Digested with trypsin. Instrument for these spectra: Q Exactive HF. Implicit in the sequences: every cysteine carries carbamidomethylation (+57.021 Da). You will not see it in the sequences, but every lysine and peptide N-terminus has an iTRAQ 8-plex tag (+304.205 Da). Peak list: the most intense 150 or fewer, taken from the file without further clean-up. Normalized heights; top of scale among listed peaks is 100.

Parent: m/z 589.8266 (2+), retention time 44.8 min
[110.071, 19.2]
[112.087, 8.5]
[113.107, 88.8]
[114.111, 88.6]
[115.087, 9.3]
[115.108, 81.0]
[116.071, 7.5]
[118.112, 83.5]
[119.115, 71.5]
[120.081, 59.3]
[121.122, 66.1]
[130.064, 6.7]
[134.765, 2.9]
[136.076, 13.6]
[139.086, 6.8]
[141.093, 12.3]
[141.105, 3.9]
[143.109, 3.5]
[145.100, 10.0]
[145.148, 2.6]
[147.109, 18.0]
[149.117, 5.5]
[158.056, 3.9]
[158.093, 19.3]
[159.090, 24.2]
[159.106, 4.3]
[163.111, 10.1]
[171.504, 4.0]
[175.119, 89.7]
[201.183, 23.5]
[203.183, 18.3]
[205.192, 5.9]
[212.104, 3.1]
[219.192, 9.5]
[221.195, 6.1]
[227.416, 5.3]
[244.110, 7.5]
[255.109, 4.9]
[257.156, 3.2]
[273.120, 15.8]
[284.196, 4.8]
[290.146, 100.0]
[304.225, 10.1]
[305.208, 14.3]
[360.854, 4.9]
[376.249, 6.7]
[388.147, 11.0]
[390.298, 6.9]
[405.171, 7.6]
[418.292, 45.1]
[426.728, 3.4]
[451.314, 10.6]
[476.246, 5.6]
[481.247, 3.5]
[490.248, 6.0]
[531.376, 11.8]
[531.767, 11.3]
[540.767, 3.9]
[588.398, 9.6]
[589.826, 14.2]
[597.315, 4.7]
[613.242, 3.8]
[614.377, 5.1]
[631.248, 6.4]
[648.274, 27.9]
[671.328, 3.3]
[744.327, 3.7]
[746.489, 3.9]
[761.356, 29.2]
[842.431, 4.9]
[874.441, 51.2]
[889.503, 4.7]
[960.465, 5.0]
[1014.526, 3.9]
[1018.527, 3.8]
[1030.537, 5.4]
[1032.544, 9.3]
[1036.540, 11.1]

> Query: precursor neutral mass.
Mass (neutral) 1177.639 Da, computed as (m/z − 1.00728) × 2.

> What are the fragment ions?
y1 (175.119) | y2 (290.146) | y3 (405.171) | y5 (648.274) | y6 (761.356) | b1 (418.292) | b2 (531.376) | b5 (889.503) | y1-NH3 (158.093) | y2-NH3 (273.120) | y3-NH3 (388.147) | y5-NH3 (631.248) | y6-NH3 (744.327) | a1 (390.298) | prec(2+) (589.826) | int(GW) (244.110) | imm R-NH3 (112.087) | imm W (159.090) | tag reporter (113.107) | tag reporter (114.111) | tag reporter (115.108) | tag reporter (118.112) | tag reporter (119.115) | tag reporter (121.122)

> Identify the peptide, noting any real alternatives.
- LLGWDDR 90%

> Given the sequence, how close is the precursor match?
By calculation the m/z is 589.8272, which means an error of -1.0 ppm.

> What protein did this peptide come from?
Protein THEM6 (A0A8C2RFP6), residues 123 to 129 (other genes whose proteins hold it: 1).